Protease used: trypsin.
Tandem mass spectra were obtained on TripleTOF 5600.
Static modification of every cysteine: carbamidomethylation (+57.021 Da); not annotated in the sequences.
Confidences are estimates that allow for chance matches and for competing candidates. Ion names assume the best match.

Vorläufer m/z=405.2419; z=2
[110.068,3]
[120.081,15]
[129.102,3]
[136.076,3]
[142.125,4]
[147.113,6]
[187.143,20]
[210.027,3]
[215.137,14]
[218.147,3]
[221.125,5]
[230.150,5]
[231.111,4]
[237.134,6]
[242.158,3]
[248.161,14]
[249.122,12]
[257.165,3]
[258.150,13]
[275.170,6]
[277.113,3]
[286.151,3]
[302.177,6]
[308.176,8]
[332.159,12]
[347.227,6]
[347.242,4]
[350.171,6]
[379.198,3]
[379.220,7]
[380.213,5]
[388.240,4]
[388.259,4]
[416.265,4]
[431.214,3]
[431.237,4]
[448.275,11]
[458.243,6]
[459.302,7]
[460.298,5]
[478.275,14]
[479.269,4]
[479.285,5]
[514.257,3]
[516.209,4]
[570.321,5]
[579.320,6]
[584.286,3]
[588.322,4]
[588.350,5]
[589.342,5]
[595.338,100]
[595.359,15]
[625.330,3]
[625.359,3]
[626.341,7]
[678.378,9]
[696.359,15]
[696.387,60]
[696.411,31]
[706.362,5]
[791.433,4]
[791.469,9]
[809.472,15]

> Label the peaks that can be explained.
[(147.113, "y1 +K"), (248.161, "y2 +T"), (347.227, "y3 +V"), (448.275, "y4 +T"), (595.338, "y5 +F"), (696.387, "y6 +T"), (215.137, "b2 +IT"), (129.102, "y1-H2O"), (230.150, "y2-H2O"), (678.378, "y6-H2O"), (187.143, "a2"), (809.472, "prec"), (231.111, "internal-TF-H2O"), (249.122, "internal-TF"), (332.159, "internal-TFT-H2O"), (350.171, "internal-TFT"), (120.081, "F immonium")]

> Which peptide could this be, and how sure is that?
ITFTVTK
Conf.: very high, 99%

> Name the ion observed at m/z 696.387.
The peak at m/z 696.387 belongs to y6, i.e. the last 6 residues (TFTVTK), charge 1+.